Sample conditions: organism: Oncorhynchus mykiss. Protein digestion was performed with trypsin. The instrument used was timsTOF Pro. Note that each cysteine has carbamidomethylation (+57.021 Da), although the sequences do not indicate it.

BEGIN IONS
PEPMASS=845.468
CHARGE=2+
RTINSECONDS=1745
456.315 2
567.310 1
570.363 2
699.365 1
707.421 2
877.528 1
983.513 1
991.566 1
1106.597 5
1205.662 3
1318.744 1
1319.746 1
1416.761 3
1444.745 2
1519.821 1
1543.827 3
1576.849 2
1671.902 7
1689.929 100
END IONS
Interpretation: IGNSLVDNGIHNPLVK - 99%
Chemical formula: C74H124N22O23 | Backbone bonds with an ion: 12 of 15 | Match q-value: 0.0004 | Neutral mass: 1688.921 Da | Order taken from the database: N3-S4, G9-I10, P13-L14
Ions assigned:
456.315 y4+
567.310 b6-NH3+
570.363 y5+
699.365 b7+
707.421 y6+
877.528 y8+
983.513 b10+
991.566 y9+
1106.597 y10+
1205.662 y11+
1318.744 y12+
1319.746 y12+ 13C
1416.761 a14+
1444.745 b14+
1519.821 y14+
1543.827 b15+
1576.849 y15+
1689.929 parent+